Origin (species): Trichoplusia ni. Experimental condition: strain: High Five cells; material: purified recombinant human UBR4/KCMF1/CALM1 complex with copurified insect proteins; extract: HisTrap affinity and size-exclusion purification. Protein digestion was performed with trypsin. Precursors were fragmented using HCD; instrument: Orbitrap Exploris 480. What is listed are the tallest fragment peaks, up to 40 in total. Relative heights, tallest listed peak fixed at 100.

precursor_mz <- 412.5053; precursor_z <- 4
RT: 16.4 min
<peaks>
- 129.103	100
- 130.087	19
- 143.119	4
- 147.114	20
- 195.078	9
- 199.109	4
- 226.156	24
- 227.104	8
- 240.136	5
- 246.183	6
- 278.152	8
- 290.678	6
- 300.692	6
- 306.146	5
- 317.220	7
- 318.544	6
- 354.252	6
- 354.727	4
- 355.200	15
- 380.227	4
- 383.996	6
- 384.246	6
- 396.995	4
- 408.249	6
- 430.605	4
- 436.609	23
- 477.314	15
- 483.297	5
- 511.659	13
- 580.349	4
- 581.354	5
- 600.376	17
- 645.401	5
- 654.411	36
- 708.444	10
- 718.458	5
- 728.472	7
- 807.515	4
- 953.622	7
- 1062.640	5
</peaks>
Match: NPKPEKPKKPSVAVK
How sure: 99%
Molecular formula: C75H131N21O20; Precursor error: +2.5 ppm; Neutral mass: 1645.992 Da; Stretches of unproven order: P4-K6, P7-K8, P10-V12
Peaks accounted for: y1-H2O (129.103), y1-NH3 (130.087), y1 (147.114), b2-NH3 (195.078), internal PE-CO (199.109), internal PK (226.156), internal PE (227.104), y2 (246.183), y6(2+) (300.692), y3 (317.220), y9(3+) (318.544), internal KPK (354.252), internal KPE (355.200), y14(4+) (383.996), y14(4+)+i (384.246), p-NH3(4+) (408.249), y12(3+) (436.609), y9(2+) (477.314), internal KPEK (483.297), y14(3+) (511.659), internal PKPEK (580.349), y6 (600.376), y12-H2O(2+) (645.401), y12(2+) (654.411), internal PEKPKK (708.444), y13(2+) (718.458), y7 (728.472), y9 (953.622)